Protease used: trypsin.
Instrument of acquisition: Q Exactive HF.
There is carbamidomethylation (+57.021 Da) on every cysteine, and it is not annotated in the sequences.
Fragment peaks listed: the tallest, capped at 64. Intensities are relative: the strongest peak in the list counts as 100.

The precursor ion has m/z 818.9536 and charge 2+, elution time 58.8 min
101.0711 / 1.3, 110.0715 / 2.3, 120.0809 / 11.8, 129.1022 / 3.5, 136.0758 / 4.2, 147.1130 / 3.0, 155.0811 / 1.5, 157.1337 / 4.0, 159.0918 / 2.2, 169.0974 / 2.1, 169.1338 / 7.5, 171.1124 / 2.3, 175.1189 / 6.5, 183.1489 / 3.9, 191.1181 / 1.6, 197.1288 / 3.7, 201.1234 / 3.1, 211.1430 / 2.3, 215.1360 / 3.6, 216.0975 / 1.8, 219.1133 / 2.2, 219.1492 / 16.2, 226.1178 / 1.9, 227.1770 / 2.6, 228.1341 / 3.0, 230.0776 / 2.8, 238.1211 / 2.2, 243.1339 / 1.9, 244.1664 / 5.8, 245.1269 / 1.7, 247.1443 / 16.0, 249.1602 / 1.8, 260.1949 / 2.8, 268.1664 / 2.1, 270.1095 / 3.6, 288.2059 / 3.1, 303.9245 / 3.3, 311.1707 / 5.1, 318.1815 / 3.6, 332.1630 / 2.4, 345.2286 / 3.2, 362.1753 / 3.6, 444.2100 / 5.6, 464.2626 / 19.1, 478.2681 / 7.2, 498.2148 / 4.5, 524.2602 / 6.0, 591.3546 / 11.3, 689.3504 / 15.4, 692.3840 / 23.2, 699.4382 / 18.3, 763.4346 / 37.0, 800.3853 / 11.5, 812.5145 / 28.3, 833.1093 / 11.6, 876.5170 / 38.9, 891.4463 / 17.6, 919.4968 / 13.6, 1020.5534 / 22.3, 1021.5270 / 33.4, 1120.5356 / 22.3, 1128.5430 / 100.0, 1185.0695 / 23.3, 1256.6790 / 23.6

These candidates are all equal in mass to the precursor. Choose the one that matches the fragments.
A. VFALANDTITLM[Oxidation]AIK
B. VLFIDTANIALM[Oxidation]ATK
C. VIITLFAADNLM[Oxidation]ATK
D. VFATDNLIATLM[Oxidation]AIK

VFATDNLIATLM[Oxidation]AIK, choice D. For the b and y ions, the match counts are 6 for A, 2 for B, 1 for C and 8 for D.

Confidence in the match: near certain, 99%
Ion assignments:
147.1130,y1 +K
260.1949,y2 +I
478.2681,y4 +M[Oxidation]A
591.3546,y5 +L
763.4346,y7 +AT
876.5170,y8 +I
247.1443,b2 +VF
318.1815,b3 +A
129.1022,y1-18
699.4382,y7-64
219.1492,a2
332.1630,internal-LM[Oxidation]A
362.1753,internal-TLM[Oxidation]
444.2100,internal-TDNL
120.0809,immonium F